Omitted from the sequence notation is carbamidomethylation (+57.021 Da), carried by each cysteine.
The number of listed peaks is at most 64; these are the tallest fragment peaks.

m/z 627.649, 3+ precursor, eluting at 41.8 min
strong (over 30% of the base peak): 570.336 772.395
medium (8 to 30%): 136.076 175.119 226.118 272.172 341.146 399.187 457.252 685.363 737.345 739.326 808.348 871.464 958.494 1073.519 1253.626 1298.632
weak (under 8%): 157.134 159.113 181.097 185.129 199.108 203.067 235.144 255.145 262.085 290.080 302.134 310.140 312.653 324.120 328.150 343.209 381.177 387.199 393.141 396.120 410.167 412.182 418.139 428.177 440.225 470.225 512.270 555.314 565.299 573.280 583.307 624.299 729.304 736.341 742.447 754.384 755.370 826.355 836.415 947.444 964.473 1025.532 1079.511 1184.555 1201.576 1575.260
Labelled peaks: y1 +R (175.119); y2 +P (272.172); y3 +A (343.209); y4 +N (457.252); y5 +L (570.336); y6 +D (685.363); y7 +S (772.395); y8 +V (871.464); y9 +S (958.494); y10 +D (1073.519); y11 +Q (1201.576); y12 +P (1298.632); b2 +IA (185.129); b5 +PTE (512.270); b6 +A (583.307); y2-NH3 (255.145); y4-NH3 (440.225); y7-H2O (754.384); y7-NH3 (755.370); y11-NH3 (1184.555); b6-H2O (565.299); a2 (157.134); a6 (555.314); int. PT-H2O (181.097); int. PT (199.108); int. DS (203.067); int. PQ (226.118); int. TEA (302.134); int. PTE-H2O (310.140); int. PTE (328.150); int. PQD (341.146); int. APTE (399.187); int. APQD (412.182); int. PQDS (428.177); int. PTEAPQ (624.299)
Possible peptides:
1. IAPTEAPQDSVSDLNAPR (0.99)
Mods: none | Molecular formula: C79H129N23O30 | Matched intensity: 73% | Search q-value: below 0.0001

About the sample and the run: The sample material stems from Schistosoma mansoni. The sample: material: esophageal fragment; time: adult, 45 days after mouse infection. The sample was digested using trypsin.